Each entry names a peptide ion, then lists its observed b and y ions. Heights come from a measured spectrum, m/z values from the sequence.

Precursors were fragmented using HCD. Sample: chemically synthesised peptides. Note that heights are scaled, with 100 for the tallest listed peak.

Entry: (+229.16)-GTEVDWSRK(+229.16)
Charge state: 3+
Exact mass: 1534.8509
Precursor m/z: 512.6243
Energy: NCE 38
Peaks
266.692 : 1 [y2++]
287.192 : 2 [b1]
310.208 : 2 [y3++]
376.276 : 13 [y1]
388.239 : 4 [b2]
403.248 : 100 [y4++]
460.761 : 1 [y5++]
510.295 : 10 [y6++]
517.282 : 22 [b3]
574.817 : 1 [y7++]
580.799 : 3 [b8++]
616.350 : 7 [b4]
625.341 : 2 [y8++]
731.377 : 47 [b5]
END

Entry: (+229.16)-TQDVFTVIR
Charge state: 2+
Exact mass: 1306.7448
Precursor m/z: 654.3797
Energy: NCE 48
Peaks
175.119 : 59 [y1]
288.203 : 10 [y2]
331.218 : 14 [b1]
387.271 : 6 [y3]
459.276 : 12 [b2]
488.319 : 5 [y4]
574.303 : 100 [b3]
635.388 : 5 [y5]
673.372 : 37 [b4]
734.456 : 23 [y6]
820.440 : 19 [b5]
849.483 : 3 [y7]
921.488 : 7 [b6]
977.541 : 2 [y8]
1020.556 : 1 [b7]
END

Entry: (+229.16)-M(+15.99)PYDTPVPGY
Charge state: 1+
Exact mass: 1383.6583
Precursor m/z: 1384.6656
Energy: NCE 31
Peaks
239.103 : 1 [y2]
336.155 : 73 [y3]
377.206 : 73 [b1]
435.224 : 3 [y4]
474.258 : 3 [b2]
532.277 : 11 [y5]
633.324 : 6 [y6]
637.322 : 15 [b3]
752.349 : 100 [b4]
853.396 : 57 [b5]
950.449 : 10 [b6]
1008.467 : 25 [y9]
1049.517 : 50 [b7]
1203.592 : 1 [b9]
END

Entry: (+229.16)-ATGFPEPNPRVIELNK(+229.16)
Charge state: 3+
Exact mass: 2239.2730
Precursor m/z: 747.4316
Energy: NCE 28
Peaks
301.207 : 11 [b1]
376.276 : 5 [y1]
402.255 : 5 [b2]
459.276 : 5 [b3]
490.319 : 3 [y2]
599.379 : 8 [y8++]
603.403 : 8 [y3]
606.345 : 14 [b4]
648.849 : 5 [b10++]
704.927 : 100 [y10++]
732.445 : 3 [y4]
817.975 : 11 [y12++]
819.446 : 5 [b13++]
832.440 : 27 [b6]
970.544 : 5 [y15++]
END

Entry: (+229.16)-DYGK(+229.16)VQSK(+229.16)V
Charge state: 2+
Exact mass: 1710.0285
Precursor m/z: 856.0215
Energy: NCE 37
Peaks
345.197 : 40 [b1]
475.344 : 11 [y2]
508.260 : 13 [b2]
562.376 : 24 [y3]
602.395 : 14 [y7++]
683.927 : 100 [y8++]
690.435 : 28 [y4]
789.503 : 26 [y5]
797.482 : 29 [b8++]
922.540 : 35 [b4]
1021.608 : 18 [b5]
1149.667 : 19 [b6]
1366.846 : 21 [y8]
END

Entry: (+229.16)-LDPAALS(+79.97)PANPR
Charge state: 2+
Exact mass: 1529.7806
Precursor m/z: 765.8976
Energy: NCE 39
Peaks
175.119 : 26 [y1]
272.172 : 34 [y2]
343.254 : 37 [b1]
386.215 : 6 [y3]
458.281 : 100 [b2]
554.305 : 41 [y5]
626.371 : 16 [b4]
697.408 : 16 [b5]
810.492 : 5 [b6]
END

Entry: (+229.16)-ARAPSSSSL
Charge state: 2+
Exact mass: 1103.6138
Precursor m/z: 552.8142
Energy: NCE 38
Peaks
132.102 : 39 [y1]
219.134 : 85 [y2]
301.207 : 6 [b1]
306.166 : 8 [y3]
313.203 : 4 [b4++]
356.719 : 16 [b5++]
393.198 : 3 [y4]
400.235 : 21 [b6++]
443.751 : 52 [b7++]
457.308 : 18 [b2]
480.230 : 1 [y5]
487.267 : 100 [b8++]
528.346 : 12 [b3]
577.283 : 21 [y6]
648.320 : 6 [y7]
712.430 : 5 [b5]
799.462 : 6 [b6]
886.494 : 12 [b7]
973.526 : 6 [b8]
END

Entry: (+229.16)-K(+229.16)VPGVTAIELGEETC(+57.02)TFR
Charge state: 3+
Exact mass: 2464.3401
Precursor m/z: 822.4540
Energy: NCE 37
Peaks
175.119 : 16 [y1]
294.218 : 13 [b1++]
322.187 : 5 [y2]
343.752 : 22 [b2++]
392.278 : 1 [b3++]
420.789 : 31 [b4++]
423.235 : 3 [y3]
470.323 : 33 [b5++]
520.847 : 78 [b6++]
556.366 : 100 [b7++]
583.266 : 4 [y4]
587.428 : 22 [b1]
612.908 : 33 [b8++]
677.429 : 49 [b9++]
684.313 : 16 [y5]
686.497 : 18 [b2]
733.971 : 6 [b10++]
762.482 : 4 [b11++]
813.356 : 13 [y6]
827.003 : 3 [b12++]
840.571 : 6 [b4]
891.524 : 2 [b13++]
939.639 : 7 [b5]
942.399 : 8 [y7]
999.420 : 47 [y8]
1040.687 : 6 [b6]
1111.724 : 8 [b7]
1112.504 : 31 [y9]
1224.808 : 2 [b8]
1241.547 : 28 [y10]
1353.851 : 3 [b9]
1354.631 : 11 [y11]
1425.668 : 7 [y12]
1526.716 : 6 [y13]
1779.858 : 6 [y16]
END

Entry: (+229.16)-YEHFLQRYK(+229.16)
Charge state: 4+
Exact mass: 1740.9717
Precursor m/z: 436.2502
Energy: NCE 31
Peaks
330.171 : 35 [b3++]
348.224 : 2 [y3++]
376.276 : 12 [y1]
393.234 : 12 [b1]
401.887 : 2 [b7+++]
403.705 : 7 [b4++]
407.575 : 9 [y7+++]
412.253 : 19 [y4++]
460.247 : 1 [b5++]
468.795 : 69 [y5++]
522.276 : 67 [b2]
524.277 : 4 [b6++]
539.339 : 8 [y2]
542.329 : 100 [y6++]
610.859 : 7 [y7++]
659.335 : 23 [b3]
675.380 : 3 [y8++]
END